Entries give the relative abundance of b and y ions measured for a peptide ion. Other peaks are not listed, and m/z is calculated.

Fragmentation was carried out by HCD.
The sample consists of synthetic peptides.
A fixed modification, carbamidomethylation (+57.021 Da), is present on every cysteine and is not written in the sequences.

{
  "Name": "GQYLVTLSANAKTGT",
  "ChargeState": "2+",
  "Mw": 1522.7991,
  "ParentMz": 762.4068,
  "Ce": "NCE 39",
  "msms": [
  {"productMz": 120.066, "I": 2, "label": "y1+"},
  {"productMz": 186.087, "I": 100, "label": "b2+"},
  {"productMz": 278.135, "I": 1, "label": "y3+"},
  {"productMz": 349.151, "I": 45, "label": "b3+"},
  {"productMz": 406.230, "I": 16, "label": "y4+"},
  {"productMz": 462.235, "I": 5, "label": "b4+"},
  {"productMz": 477.267, "I": 7, "label": "y5+"},
  {"productMz": 591.310, "I": 3, "label": "y6+"},
  {"productMz": 662.351, "I": 2, "label": "b6+"},
  {"productMz": 749.379, "I": 4, "label": "y8+"},
  {"productMz": 862.467, "I": 2, "label": "b8+"},
  {"productMz": 963.511, "I": 3, "label": "y10+"},
  {"productMz": 1062.579, "I": 2, "label": "y11+"}
]
}

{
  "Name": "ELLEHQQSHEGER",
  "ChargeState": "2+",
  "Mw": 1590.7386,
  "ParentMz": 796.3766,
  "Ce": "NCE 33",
  "msms": [
  {"productMz": 175.119, "I": 26, "label": "y1+"},
  {"productMz": 243.134, "I": 54, "label": "b2+"},
  {"productMz": 304.162, "I": 2, "label": "y2+"},
  {"productMz": 356.218, "I": 11, "label": "b3+"},
  {"productMz": 361.183, "I": 35, "label": "y3+"},
  {"productMz": 485.261, "I": 5, "label": "b4+"},
  {"productMz": 485.720, "I": 4, "label": "y8++"},
  {"productMz": 490.226, "I": 20, "label": "y4+"},
  {"productMz": 554.250, "I": 100, "label": "y9++"},
  {"productMz": 618.771, "I": 33, "label": "y10++"},
  {"productMz": 622.320, "I": 16, "label": "b5+"},
  {"productMz": 627.284, "I": 19, "label": "y5+"},
  {"productMz": 675.313, "I": 56, "label": "y11++"},
  {"productMz": 709.321, "I": 2, "label": "b12++"},
  {"productMz": 714.317, "I": 41, "label": "y6+"},
  {"productMz": 731.855, "I": 20, "label": "y12++"},
  {"productMz": 750.378, "I": 16, "label": "b6+"},
  {"productMz": 842.375, "I": 59, "label": "y7+"},
  {"productMz": 878.437, "I": 9, "label": "b7+"},
  {"productMz": 965.469, "I": 3, "label": "b8+"},
  {"productMz": 970.434, "I": 77, "label": "y8+"},
  {"productMz": 1102.528, "I": 4, "label": "b9+"},
  {"productMz": 1107.493, "I": 59, "label": "y9+"},
  {"productMz": 1231.570, "I": 9, "label": "b10+"},
  {"productMz": 1236.535, "I": 28, "label": "y10+"},
  {"productMz": 1349.619, "I": 10, "label": "y11+"},
  {"productMz": 1417.634, "I": 5, "label": "b12+"}
]
}

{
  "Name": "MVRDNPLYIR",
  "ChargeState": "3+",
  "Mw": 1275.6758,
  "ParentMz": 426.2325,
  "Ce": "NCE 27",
  "msms": [
  {"productMz": 175.119, "I": 9, "label": "y1+"},
  {"productMz": 226.137, "I": 1, "label": "y3++"},
  {"productMz": 288.203, "I": 10, "label": "y2+"},
  {"productMz": 308.647, "I": 7, "label": "b5++"},
  {"productMz": 331.205, "I": 12, "label": "y5++"},
  {"productMz": 357.174, "I": 13, "label": "b6++"},
  {"productMz": 451.266, "I": 100, "label": "y3+"},
  {"productMz": 502.244, "I": 3, "label": "b4+"},
  {"productMz": 523.791, "I": 9, "label": "y8++"},
  {"productMz": 564.350, "I": 15, "label": "y4+"},
  {"productMz": 573.325, "I": 18, "label": "y9++"},
  {"productMz": 616.287, "I": 78, "label": "b5+"},
  {"productMz": 661.403, "I": 7, "label": "y5+"},
  {"productMz": 826.424, "I": 2, "label": "b7+"}
]
}

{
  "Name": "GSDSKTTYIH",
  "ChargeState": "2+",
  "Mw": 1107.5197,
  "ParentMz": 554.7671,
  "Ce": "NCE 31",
  "msms": [
  {"productMz": 145.061, "I": 4, "label": "b2+"},
  {"productMz": 156.077, "I": 100, "label": "y1+"},
  {"productMz": 260.088, "I": 3, "label": "b3+"},
  {"productMz": 269.161, "I": 9, "label": "y2+"},
  {"productMz": 347.120, "I": 4, "label": "b4+"},
  {"productMz": 381.711, "I": 2, "label": "y6++"},
  {"productMz": 425.227, "I": 12, "label": "y7++"},
  {"productMz": 432.224, "I": 4, "label": "y3+"},
  {"productMz": 475.215, "I": 3, "label": "b5+"},
  {"productMz": 482.740, "I": 7, "label": "y8++"},
  {"productMz": 526.256, "I": 7, "label": "y9++"},
  {"productMz": 533.272, "I": 5, "label": "y4+"},
  {"productMz": 576.262, "I": 3, "label": "b6+"},
  {"productMz": 634.320, "I": 17, "label": "y5+"},
  {"productMz": 677.310, "I": 3, "label": "b7+"},
  {"productMz": 762.414, "I": 6, "label": "y6+"},
  {"productMz": 840.373, "I": 10, "label": "b8+"},
  {"productMz": 849.446, "I": 4, "label": "y7+"},
  {"productMz": 953.457, "I": 13, "label": "b9+"},
  {"productMz": 964.473, "I": 2, "label": "y8+"}
]
}

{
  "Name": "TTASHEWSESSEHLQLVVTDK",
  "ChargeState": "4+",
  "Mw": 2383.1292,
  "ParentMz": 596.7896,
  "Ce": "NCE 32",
  "msms": [
  {"productMz": 147.113, "I": 38, "label": "y1+"},
  {"productMz": 203.103, "I": 50, "label": "b2+"},
  {"productMz": 262.140, "I": 33, "label": "y2+"},
  {"productMz": 314.140, "I": 2, "label": "b6++"},
  {"productMz": 363.187, "I": 51, "label": "y3+"},
  {"productMz": 462.256, "I": 43, "label": "y4+"},
  {"productMz": 498.231, "I": 5, "label": "b5+"},
  {"productMz": 526.809, "I": 32, "label": "y9++"},
  {"productMz": 561.324, "I": 21, "label": "y5+"},
  {"productMz": 591.330, "I": 4, "label": "y10++"},
  {"productMz": 627.273, "I": 13, "label": "b6+"},
  {"productMz": 634.846, "I": 13, "label": "y11++"},
  {"productMz": 666.771, "I": 2, "label": "b12++"},
  {"productMz": 674.408, "I": 23, "label": "y6+"},
  {"productMz": 675.329, "I": 49, "label": "y17+++"},
  {"productMz": 678.362, "I": 52, "label": "y12++"},
  {"productMz": 704.340, "I": 34, "label": "y18+++"},
  {"productMz": 728.019, "I": 100, "label": "y19+++"},
  {"productMz": 735.300, "I": 4, "label": "b13++"},
  {"productMz": 742.883, "I": 23, "label": "y13++"},
  {"productMz": 761.701, "I": 57, "label": "y20+++"},
  {"productMz": 786.399, "I": 54, "label": "y14++"},
  {"productMz": 791.842, "I": 4, "label": "b14++"},
  {"productMz": 802.467, "I": 32, "label": "y7+"},
  {"productMz": 813.353, "I": 2, "label": "b7+"},
  {"productMz": 855.871, "I": 6, "label": "b15++"},
  {"productMz": 879.439, "I": 37, "label": "y15++"},
  {"productMz": 900.385, "I": 4, "label": "b8+"},
  {"productMz": 912.413, "I": 7, "label": "b16++"},
  {"productMz": 915.551, "I": 27, "label": "y8+"},
  {"productMz": 943.960, "I": 24, "label": "y16++"},
  {"productMz": 961.948, "I": 2, "label": "b17++"},
  {"productMz": 1011.482, "I": 4, "label": "b18++"},
  {"productMz": 1012.490, "I": 6, "label": "y17++"},
  {"productMz": 1052.610, "I": 9, "label": "y9+"},
  {"productMz": 1268.684, "I": 2, "label": "y11+"},
  {"productMz": 1355.717, "I": 1, "label": "y12+"}
]
}

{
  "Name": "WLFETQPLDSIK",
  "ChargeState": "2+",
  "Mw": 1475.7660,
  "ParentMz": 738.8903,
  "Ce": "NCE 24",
  "msms": [
  {"productMz": 147.113, "I": 6, "label": "y1+"},
  {"productMz": 260.197, "I": 2, "label": "y2+"},
  {"productMz": 300.171, "I": 61, "label": "b2+"},
  {"productMz": 347.229, "I": 7, "label": "y3+"},
  {"productMz": 447.239, "I": 12, "label": "b3+"},
  {"productMz": 462.256, "I": 4, "label": "y4+"},
  {"productMz": 576.282, "I": 10, "label": "b4+"},
  {"productMz": 589.309, "I": 13, "label": "y10++"},
  {"productMz": 645.851, "I": 3, "label": "y11++"},
  {"productMz": 672.393, "I": 46, "label": "y6+"},
  {"productMz": 677.329, "I": 5, "label": "b5+"},
  {"productMz": 800.451, "I": 14, "label": "y7+"},
  {"productMz": 805.388, "I": 8, "label": "b6+"},
  {"productMz": 901.499, "I": 31, "label": "y8+"},
  {"productMz": 1015.525, "I": 2, "label": "b8+"},
  {"productMz": 1030.542, "I": 30, "label": "y9+"},
  {"productMz": 1130.552, "I": 2, "label": "b9+"},
  {"productMz": 1177.610, "I": 100, "label": "y10+"},
  {"productMz": 1290.694, "I": 9, "label": "y11+"}
]
}

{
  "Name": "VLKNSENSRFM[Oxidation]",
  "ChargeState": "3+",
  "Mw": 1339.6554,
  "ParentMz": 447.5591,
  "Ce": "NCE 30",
  "msms": [
  {"productMz": 166.053, "I": 11, "label": "y1+"},
  {"productMz": 213.160, "I": 19, "label": "b2+"},
  {"productMz": 313.122, "I": 10, "label": "y2+"},
  {"productMz": 455.298, "I": 6, "label": "b4+"},
  {"productMz": 469.223, "I": 15, "label": "y3+"},
  {"productMz": 556.255, "I": 83, "label": "y4+"},
  {"productMz": 564.759, "I": 100, "label": "y9++"},
  {"productMz": 621.301, "I": 75, "label": "y10++"},
  {"productMz": 670.298, "I": 69, "label": "y5+"},
  {"productMz": 799.340, "I": 14, "label": "y6+"},
  {"productMz": 886.372, "I": 33, "label": "y7+"},
  {"productMz": 1000.415, "I": 57, "label": "y8+"}
]
}

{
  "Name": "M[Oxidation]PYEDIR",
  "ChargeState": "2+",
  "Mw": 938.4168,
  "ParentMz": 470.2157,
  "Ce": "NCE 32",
  "msms": [
  {"productMz": 175.119, "I": 10, "label": "y1+"},
  {"productMz": 245.095, "I": 3, "label": "b2+"},
  {"productMz": 288.203, "I": 100, "label": "y2+"},
  {"productMz": 396.698, "I": 9, "label": "y6++"},
  {"productMz": 403.230, "I": 12, "label": "y3+"},
  {"productMz": 408.159, "I": 3, "label": "b3+"},
  {"productMz": 532.273, "I": 26, "label": "y4+"},
  {"productMz": 652.228, "I": 2, "label": "b5+"},
  {"productMz": 695.336, "I": 24, "label": "y5+"},
  {"productMz": 792.389, "I": 24, "label": "y6+"}
]
}

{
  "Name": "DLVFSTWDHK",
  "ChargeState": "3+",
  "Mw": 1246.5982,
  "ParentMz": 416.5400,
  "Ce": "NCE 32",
  "msms": [
  {"productMz": 147.113, "I": 17, "label": "y1+"},
  {"productMz": 159.090, "I": 13, "label": "immonium W"},
  {"productMz": 229.118, "I": 52, "label": "b2+"},
  {"productMz": 284.172, "I": 76, "label": "y2+"},
  {"productMz": 293.143, "I": 3, "label": "y4++"},
  {"productMz": 328.187, "I": 11, "label": "b3+"},
  {"productMz": 343.666, "I": 5, "label": "y5++"},
  {"productMz": 387.182, "I": 16, "label": "y6++"},
  {"productMz": 399.199, "I": 25, "label": "y3+"},
  {"productMz": 460.717, "I": 20, "label": "y7++"},
  {"productMz": 585.278, "I": 29, "label": "y4+"},
  {"productMz": 686.326, "I": 38, "label": "y5+"},
  {"productMz": 773.358, "I": 100, "label": "y6+"},
  {"productMz": 920.426, "I": 28, "label": "y7+"}
]
}

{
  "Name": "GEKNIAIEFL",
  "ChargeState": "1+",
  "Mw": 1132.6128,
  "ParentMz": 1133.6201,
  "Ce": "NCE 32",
  "msms": [
  {"productMz": 132.102, "I": 4, "label": "y1+"},
  {"productMz": 187.071, "I": 6, "label": "b2+"},
  {"productMz": 279.170, "I": 6, "label": "y2+"},
  {"productMz": 315.166, "I": 28, "label": "b3+"},
  {"productMz": 429.209, "I": 100, "label": "b4+"},
  {"productMz": 542.293, "I": 73, "label": "b5+"},
  {"productMz": 613.330, "I": 76, "label": "b6+"},
  {"productMz": 726.414, "I": 44, "label": "b7+"},
  {"productMz": 855.457, "I": 17, "label": "b8+"},
  {"productMz": 1002.525, "I": 11, "label": "b9+"}
]
}

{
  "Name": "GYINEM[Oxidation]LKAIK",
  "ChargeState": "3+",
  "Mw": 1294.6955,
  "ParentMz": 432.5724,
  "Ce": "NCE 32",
  "msms": [
  {"productMz": 147.113, "I": 100, "label": "y1+"},
  {"productMz": 221.092, "I": 47, "label": "b2+"},
  {"productMz": 260.197, "I": 23, "label": "y2+"},
  {"productMz": 331.234, "I": 42, "label": "y3+"},
  {"productMz": 360.228, "I": 6, "label": "y6++"},
  {"productMz": 424.749, "I": 16, "label": "y7++"},
  {"productMz": 459.329, "I": 22, "label": "y4+"},
  {"productMz": 481.771, "I": 80, "label": "y8++"},
  {"productMz": 538.313, "I": 27, "label": "y9++"},
  {"productMz": 572.413, "I": 25, "label": "y5+"},
  {"productMz": 719.448, "I": 29, "label": "y6+"},
  {"productMz": 848.491, "I": 34, "label": "y7+"},
  {"productMz": 962.534, "I": 30, "label": "y8+"}
]
}

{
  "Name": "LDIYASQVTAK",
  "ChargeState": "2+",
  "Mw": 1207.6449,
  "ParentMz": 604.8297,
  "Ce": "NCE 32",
  "msms": [
  {"productMz": 147.113, "I": 8, "label": "y1+"},
  {"productMz": 218.150, "I": 8, "label": "y2+"},
  {"productMz": 229.118, "I": 64, "label": "b2+"},
  {"productMz": 319.198, "I": 30, "label": "y3+"},
  {"productMz": 342.202, "I": 28, "label": "b3+"},
  {"productMz": 418.266, "I": 15, "label": "y4+"},
  {"productMz": 434.232, "I": 3, "label": "y8++"},
  {"productMz": 490.774, "I": 1, "label": "y9++"},
  {"productMz": 505.266, "I": 2, "label": "b4+"},
  {"productMz": 546.325, "I": 8, "label": "y5+"},
  {"productMz": 576.303, "I": 1, "label": "b5+"},
  {"productMz": 633.357, "I": 52, "label": "y6+"},
  {"productMz": 704.394, "I": 99, "label": "y7+"},
  {"productMz": 867.457, "I": 100, "label": "y8+"},
  {"productMz": 980.541, "I": 23, "label": "y9+"},
  {"productMz": 1095.568, "I": 16, "label": "y10+"}
]
}

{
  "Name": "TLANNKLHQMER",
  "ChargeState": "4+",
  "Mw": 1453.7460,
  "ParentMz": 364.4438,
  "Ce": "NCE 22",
  "msms": [
  {"productMz": 175.119, "I": 2, "label": "y1+"},
  {"productMz": 215.139, "I": 5, "label": "b2+"},
  {"productMz": 282.134, "I": 2, "label": "y4++"},
  {"productMz": 304.162, "I": 2, "label": "y2+"},
  {"productMz": 350.663, "I": 3, "label": "y5++"},
  {"productMz": 390.533, "I": 6, "label": "y9+++"},
  {"productMz": 407.205, "I": 4, "label": "y6++"},
  {"productMz": 414.212, "I": 100, "label": "y10+++"},
  {"productMz": 435.202, "I": 4, "label": "y3+"},
  {"productMz": 451.907, "I": 45, "label": "y11+++"},
  {"productMz": 471.253, "I": 3, "label": "y7++"},
  {"productMz": 528.274, "I": 10, "label": "y8++"},
  {"productMz": 563.261, "I": 6, "label": "y4+"},
  {"productMz": 585.296, "I": 16, "label": "y9++"},
  {"productMz": 620.814, "I": 9, "label": "y10++"},
  {"productMz": 700.320, "I": 2, "label": "y5+"},
  {"productMz": 813.404, "I": 1, "label": "y6+"}
]
}